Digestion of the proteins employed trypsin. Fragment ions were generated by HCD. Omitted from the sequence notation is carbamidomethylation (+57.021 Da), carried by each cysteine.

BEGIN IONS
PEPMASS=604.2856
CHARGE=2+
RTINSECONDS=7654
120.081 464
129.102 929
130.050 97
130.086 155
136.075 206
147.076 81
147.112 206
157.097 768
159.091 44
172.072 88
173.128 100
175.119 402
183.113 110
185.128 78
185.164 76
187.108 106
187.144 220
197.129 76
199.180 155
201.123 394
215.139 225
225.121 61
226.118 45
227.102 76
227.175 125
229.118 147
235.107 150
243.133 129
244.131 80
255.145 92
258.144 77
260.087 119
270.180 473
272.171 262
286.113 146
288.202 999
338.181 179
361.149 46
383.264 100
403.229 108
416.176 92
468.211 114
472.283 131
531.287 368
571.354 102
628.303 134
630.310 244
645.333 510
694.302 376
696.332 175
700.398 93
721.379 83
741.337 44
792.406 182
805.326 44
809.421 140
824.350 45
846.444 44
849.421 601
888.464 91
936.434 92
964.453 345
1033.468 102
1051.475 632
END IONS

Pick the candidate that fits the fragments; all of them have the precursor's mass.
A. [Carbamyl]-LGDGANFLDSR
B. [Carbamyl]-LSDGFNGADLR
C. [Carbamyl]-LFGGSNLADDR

Option B. Looking at matched b and y ions, we get 4 for A, 13 for B and 4 for C.

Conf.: 99%
Fragment annotation:
- y1, 175.119
- y2, 288.202
- y3, 403.229
- y5, 531.287
- y6, 645.333
- y7, 792.406
- y8, 849.421
- y9, 964.453
- y10, 1051.475
- b1, 157.097
- b2, 244.131
- b4, 416.176
- b10, 1033.468
- y6-NH3, 628.303
- b2-H2O, 226.118
- a1, 129.102
- int NG, 172.072
- int DL-CO, 201.123
- int DL, 229.118
- int SDG, 260.087
- F immonium, 120.081